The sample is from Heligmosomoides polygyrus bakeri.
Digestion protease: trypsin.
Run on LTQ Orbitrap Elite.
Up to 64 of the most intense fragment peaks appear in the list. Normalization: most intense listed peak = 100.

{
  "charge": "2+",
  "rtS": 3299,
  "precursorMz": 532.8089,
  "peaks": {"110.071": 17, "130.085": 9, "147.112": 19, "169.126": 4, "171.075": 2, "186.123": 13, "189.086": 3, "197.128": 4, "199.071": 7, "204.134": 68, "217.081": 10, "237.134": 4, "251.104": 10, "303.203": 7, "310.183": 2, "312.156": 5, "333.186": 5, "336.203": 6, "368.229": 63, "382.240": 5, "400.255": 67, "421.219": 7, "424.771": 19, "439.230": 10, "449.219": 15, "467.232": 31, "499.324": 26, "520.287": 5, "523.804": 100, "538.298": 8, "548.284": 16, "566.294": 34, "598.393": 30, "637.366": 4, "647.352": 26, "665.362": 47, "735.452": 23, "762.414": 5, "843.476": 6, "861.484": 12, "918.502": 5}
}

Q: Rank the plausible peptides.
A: ESLHVVPVGK - 99%

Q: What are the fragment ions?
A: imm(H) (110.071) | y1-NH3 (130.085) | y1 (147.112) | y2-H2O (186.123) | a2 (189.086) | int VP (197.128) | b2-H2O (199.071) | y2 (204.134) | b2 (217.081) | int HV (237.134) | y3 (303.203) | b3-H2O (312.156) | b6^2 (333.186) | int HVV (336.203) | y7^2 (368.229) | y4 (400.255) | y8^2 (424.771) | b4-H2O (449.219) | y5 (499.324) | parent-H2O^2 (523.804) | a5 (538.298) | b5-H2O (548.284) | b5 (566.294) | y6 (598.393) | a6 (637.366) | b6-H2O (647.352) | b6 (665.362) | y7 (735.452) | b7 (762.414) | b8-H2O (843.476) | b8 (861.484) | b9 (918.502)

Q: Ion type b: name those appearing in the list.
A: b2, b5, b6, b7, b8 and b9.

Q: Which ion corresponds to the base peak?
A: m/z 523.804 represents parent-H2O^2, namely the whole peptide after loss of water.